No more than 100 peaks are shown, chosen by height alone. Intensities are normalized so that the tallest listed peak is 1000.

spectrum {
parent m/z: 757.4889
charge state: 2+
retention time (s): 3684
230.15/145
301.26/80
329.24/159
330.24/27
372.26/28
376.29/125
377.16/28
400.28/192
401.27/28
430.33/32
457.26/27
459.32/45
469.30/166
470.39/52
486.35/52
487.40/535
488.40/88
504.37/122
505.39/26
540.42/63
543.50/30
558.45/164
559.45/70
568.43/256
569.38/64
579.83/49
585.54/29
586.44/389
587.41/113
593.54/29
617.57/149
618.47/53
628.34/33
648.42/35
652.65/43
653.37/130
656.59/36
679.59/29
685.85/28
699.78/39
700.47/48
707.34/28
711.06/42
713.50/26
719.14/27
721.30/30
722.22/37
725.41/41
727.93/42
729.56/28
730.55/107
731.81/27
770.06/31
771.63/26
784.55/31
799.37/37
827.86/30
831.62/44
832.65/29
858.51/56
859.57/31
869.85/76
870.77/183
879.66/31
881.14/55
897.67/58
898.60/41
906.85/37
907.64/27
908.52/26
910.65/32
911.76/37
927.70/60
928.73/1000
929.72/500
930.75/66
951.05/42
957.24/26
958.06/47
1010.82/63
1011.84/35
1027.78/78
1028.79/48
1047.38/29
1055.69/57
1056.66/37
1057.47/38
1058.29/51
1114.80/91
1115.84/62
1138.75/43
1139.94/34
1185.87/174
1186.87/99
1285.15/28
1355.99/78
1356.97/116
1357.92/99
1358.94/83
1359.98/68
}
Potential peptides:
* [TMT6plex]-VASVPTLLQK[TMT6plex] (confident, 99%)
Molecular formula: C64[13C]8H126N14[15N]2O18 | Calculated monoisotopic mass: 1512.9645 Da | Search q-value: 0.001 | Protein: SUI1 domain-containing protein (PCAL00307_LOCUS8768, A0A6S8TGH9) | Residues whose order the peaks leave open: none
Matched peaks:
a1 301.26
b1 329.24
a2 372.26
y1 376.29
y1 13C 377.16
b2 400.28
b2 13C 401.27
a3 459.32
b3-H2O 469.30
b3-H2O 13C 470.39
y2-H2O 486.35
b3 487.40
b3 13C 488.40
y2 504.37
y2 13C 505.39
a4 558.45
b4-H2O 568.43
b4-H2O 13C 569.38
b4 586.44
b4 13C 587.41
y3 617.57
y3 13C 618.47
y4-NH3 713.50
y4 730.55
b6 784.55
y5 831.62
y5 13C 832.65
b7-H2O 879.66
b7 897.67
b7 13C 898.60
y6-H2O 910.65
y6 928.73
y6 13C 929.72
y7 1027.78
y7 13C 1028.79
y8 1114.80
y8 13C 1115.84
b9 1138.75
b9 13C 1139.94
y9 1185.87
y9 13C 1186.87

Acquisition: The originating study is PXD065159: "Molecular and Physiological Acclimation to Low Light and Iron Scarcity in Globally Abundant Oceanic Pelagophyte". The biological material was derived from Pelagomonas calceolata. The study examines how the marine pelagophyte Pelagomonas calceolata acclimates to combined iron and light limitation. Cultures grown at high or low light and iron replete, deplete, or iron-resupplied were sampled at day and night for TMT-labelled proteomics, pooled into five TMT 10-plex sets with internal reference channels and fractionated by high-pH chromatography. Recorded for this sample: strain: CCMP1756; material: cells; medium: Aquil synthetic seawater; mixed conditions: iron replete, deplete and resupply at high and low light, day and night, plus pooled reference; fraction: 10. The protein sample was treated with trypsin for digestion. MS instrument: LTQ Orbitrap Velos | fragmentation: CID. Fragment tolerance: 0.5 m/z.